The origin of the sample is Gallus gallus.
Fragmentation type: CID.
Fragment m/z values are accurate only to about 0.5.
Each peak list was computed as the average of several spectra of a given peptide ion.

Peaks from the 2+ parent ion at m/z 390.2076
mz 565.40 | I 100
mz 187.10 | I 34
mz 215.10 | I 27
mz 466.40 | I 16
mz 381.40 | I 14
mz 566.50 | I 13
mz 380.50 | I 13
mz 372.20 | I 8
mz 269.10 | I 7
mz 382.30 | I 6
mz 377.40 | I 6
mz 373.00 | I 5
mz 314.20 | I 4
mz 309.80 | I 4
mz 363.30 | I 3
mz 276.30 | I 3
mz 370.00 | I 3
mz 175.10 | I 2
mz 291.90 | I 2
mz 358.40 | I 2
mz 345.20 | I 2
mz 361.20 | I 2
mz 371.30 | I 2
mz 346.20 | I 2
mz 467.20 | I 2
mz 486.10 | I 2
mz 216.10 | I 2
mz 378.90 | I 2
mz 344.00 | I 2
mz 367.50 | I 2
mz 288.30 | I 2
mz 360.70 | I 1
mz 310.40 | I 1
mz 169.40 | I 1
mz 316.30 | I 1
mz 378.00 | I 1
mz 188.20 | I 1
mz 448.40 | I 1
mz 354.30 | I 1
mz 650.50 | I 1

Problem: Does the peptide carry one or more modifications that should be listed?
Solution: No, none to report.

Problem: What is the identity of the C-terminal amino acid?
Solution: R, arginine.

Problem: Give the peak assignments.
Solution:
175.10,y1+
276.30,y2+
466.40,y4+
565.40,y5+
215.10,b2+
314.20,b3+
187.10,a2+
381.40,prec-H2O++
467.20,y4+ 13C
566.50,y5+ 13C

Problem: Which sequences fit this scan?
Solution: {"TIVSCTR": 0.98}

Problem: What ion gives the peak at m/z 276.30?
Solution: For m/z 276.30, the assignment is y2+: the last 2 residues (TR), charge 1+.